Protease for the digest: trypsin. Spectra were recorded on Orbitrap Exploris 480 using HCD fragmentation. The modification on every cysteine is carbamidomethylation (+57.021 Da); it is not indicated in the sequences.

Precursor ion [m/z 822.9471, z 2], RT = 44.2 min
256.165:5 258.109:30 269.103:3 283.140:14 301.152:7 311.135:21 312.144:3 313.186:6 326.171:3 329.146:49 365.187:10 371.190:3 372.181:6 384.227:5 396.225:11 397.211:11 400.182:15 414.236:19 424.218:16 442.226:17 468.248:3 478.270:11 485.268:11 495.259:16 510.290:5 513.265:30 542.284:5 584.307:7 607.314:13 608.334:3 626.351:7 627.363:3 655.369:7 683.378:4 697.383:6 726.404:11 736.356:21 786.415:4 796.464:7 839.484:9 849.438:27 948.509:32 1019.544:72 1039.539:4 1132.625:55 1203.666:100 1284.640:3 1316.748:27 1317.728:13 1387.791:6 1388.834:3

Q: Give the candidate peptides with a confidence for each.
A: {"EGAAIAIAVLEELMSK": "99%"}

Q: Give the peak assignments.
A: int(AAI) = 256.165, b3 = 258.109, a4 = 301.152, b4-18 = 311.135, int(GAAI) = 313.186, b4 = 329.146, y3 = 365.187, a5 = 414.236, b5-18 = 424.218, b5 = 442.226, y4 = 478.270, b6-18 = 495.259, b6 = 513.265, y5 = 607.314, b7-18 = 608.334, b7 = 626.351, b8 = 697.383, y6 = 736.356, b9 = 796.464, y7 = 849.438, y8 = 948.509, y9 = 1019.544, y10 = 1132.625, y11 = 1203.666, y12 = 1316.748, y13 = 1387.791

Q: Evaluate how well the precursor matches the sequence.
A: Compared with the calculated m/z (822.9475), the error amounts to -0.5 ppm.

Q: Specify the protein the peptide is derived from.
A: Endonuclease MutS2 (mutS2, A0AAE6G1J7), residues 428 to 443.

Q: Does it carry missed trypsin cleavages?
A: It has none.